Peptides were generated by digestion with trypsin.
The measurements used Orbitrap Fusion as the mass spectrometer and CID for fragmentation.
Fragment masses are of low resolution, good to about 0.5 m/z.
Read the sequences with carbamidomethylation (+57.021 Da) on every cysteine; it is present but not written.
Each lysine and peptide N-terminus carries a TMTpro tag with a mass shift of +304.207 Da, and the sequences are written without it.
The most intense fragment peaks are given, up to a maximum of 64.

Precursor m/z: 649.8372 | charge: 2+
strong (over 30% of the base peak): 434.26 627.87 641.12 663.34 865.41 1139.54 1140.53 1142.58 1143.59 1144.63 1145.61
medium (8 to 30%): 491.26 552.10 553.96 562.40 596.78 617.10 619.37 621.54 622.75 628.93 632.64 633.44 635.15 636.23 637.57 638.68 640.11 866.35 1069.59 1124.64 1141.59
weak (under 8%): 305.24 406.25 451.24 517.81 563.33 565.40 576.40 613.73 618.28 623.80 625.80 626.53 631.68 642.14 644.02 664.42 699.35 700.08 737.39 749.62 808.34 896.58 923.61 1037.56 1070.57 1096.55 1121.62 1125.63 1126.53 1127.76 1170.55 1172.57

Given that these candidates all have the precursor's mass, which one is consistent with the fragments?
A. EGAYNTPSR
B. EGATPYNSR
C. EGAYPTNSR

It's B: EGATPYNSR. Matched ions (b and y): 8 for A, 11 for B and 9 for C.

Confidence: 0.99
Labelled peaks: 636.23: y5+, 737.39: y6+, 808.34: y7+, 865.41: y8+, 434.26: b1+, 491.26: b2+, 562.40: b3+, 663.34: b4+, 923.61: b6+, 1037.56: b7+, 1124.64: b8+, 619.37: y5-NH3+, 406.25: a1+, 1096.55: a8+, 641.12: precursor-H2O++, 563.33: b3+ 13C, 664.42: b4+ 13C, 866.35: y8+ 13C, 1125.63: b8+ 13C